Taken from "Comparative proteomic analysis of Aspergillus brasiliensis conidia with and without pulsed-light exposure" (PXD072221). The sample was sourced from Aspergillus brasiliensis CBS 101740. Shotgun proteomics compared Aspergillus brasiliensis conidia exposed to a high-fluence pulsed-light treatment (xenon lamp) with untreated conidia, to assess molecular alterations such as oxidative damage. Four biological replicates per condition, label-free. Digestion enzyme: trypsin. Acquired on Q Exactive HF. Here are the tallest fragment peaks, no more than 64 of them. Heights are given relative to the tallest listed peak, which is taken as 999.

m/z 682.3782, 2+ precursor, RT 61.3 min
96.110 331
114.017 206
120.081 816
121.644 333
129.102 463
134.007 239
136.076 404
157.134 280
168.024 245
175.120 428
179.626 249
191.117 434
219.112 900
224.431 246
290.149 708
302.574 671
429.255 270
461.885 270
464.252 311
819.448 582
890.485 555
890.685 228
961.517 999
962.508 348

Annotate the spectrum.
175.120 -> y1, 819.448 -> y7, 890.485 -> y8, 961.517 -> y9, 219.112 -> b2, 290.149 -> b3, 191.117 -> a2, 120.081 -> imm(F)

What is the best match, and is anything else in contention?
* FAALAANAFIAQR, 0.99

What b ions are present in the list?
b2 and b3.

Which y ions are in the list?
y1, y7, y8 and y9.

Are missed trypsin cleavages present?
None.